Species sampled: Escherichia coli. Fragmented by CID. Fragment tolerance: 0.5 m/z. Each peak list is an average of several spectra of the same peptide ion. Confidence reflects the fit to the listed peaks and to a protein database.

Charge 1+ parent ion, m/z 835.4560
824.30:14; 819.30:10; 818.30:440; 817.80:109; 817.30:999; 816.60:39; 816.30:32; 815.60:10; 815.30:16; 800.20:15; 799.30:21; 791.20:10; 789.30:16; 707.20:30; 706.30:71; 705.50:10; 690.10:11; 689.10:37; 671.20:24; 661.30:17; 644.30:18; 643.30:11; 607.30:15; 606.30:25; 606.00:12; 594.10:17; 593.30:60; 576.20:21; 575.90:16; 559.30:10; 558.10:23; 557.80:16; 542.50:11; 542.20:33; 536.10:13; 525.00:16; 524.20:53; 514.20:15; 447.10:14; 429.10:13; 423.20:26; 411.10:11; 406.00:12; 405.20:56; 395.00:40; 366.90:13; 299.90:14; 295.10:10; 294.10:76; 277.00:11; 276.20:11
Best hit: EIGLEFK (likely, 65%); else ELGLEFK (long shot, 35%)
I/L variants: identical fragment masses.
Assignments, taking the likeliest candidate:
824.30:14 (n/a); 819.30:10 (n/a); 818.30:440 (n/a); 817.80:109 (n/a); 817.30:999 (precursor-H2O); 816.60:39 (n/a); 816.30:32 (n/a); 815.60:10 (n/a); 815.30:16 (n/a); 800.20:15 (n/a); 799.30:21 (n/a); 791.20:10 (n/a); 789.30:16 (n/a); 707.20:30 (y6 isotope); 706.30:71 (y6); 705.50:10 (n/a); 690.10:11 (n/a); 689.10:37 (n/a); 671.20:24 (n/a); 661.30:17 (n/a); 644.30:18 (n/a); 643.30:11 (n/a); 607.30:15 (n/a); 606.30:25 (n/a); 606.00:12 (n/a); 594.10:17 (n/a); 593.30:60 (y5); 576.20:21 (n/a); 575.90:16 (n/a); 559.30:10 (n/a); 558.10:23 (n/a); 557.80:16 (n/a); 542.50:11 (n/a); 542.20:33 (n/a); 536.10:13 (n/a); 525.00:16 (n/a); 524.20:53 (b5-H2O); 514.20:15 (n/a); 447.10:14 (n/a); 429.10:13 (n/a); 423.20:26 (n/a); 411.10:11 (n/a); 406.00:12 (n/a); 405.20:56 (n/a); 395.00:40 (n/a); 366.90:13 (n/a); 299.90:14 (n/a); 295.10:10 (n/a); 294.10:76 (n/a); 277.00:11 (n/a); 276.20:11 (n/a)